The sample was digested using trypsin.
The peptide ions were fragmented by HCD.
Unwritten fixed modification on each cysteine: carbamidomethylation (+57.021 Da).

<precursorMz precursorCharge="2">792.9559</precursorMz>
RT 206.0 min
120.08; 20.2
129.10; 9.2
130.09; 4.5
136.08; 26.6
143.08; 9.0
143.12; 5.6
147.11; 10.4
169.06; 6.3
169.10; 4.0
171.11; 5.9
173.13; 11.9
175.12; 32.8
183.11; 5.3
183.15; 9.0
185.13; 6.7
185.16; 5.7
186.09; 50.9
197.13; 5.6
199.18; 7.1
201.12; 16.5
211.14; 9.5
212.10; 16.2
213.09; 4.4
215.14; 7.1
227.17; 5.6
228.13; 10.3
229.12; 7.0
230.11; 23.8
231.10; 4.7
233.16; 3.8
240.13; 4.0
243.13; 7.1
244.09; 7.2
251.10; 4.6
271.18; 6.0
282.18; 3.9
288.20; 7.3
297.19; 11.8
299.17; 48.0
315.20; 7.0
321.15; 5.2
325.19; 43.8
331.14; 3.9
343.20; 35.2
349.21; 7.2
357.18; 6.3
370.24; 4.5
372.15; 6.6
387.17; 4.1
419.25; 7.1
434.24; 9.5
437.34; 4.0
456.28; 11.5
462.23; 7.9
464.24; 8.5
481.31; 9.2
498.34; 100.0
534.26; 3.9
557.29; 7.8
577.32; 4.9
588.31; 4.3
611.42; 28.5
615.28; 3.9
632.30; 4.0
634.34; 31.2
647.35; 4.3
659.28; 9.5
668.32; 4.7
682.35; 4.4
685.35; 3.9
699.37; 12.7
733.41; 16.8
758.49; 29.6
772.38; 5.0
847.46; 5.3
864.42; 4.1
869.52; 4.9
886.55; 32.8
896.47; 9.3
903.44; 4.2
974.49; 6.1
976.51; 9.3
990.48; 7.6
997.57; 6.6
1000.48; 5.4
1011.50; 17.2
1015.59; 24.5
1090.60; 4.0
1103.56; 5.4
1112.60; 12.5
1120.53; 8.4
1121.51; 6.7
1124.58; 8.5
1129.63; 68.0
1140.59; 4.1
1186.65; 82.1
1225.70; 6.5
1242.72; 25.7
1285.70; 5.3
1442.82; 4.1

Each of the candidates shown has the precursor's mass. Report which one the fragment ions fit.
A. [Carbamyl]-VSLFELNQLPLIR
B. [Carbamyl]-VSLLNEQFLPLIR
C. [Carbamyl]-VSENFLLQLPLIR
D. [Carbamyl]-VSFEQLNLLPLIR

(B)

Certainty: high
Peaks accounted for: imm(F) 120.08; b1 143.08; internal SL-28 173.13; y1 175.12; internal SL-18 183.11; internal LP-28 183.15; internal LL-28 199.18; internal SL 201.12; internal LP 211.14; b2-18 212.10; internal LL 227.17; internal LN 228.13; b2 230.11; internal NE 244.09; y2-17 271.18; y2 288.20; a3 315.20; b3-18 325.19; b3 343.20; internal LNE 357.18; internal NEQ 372.15; b4 456.28; y4-17 481.31; y4 498.34; y5 611.42; b6 699.37; y6 758.49; y7-17 869.52; y7 886.55; b8 974.49; y8 1015.59; y9-17 1112.60; y9 1129.63; y10-17 1225.70; y10 1242.72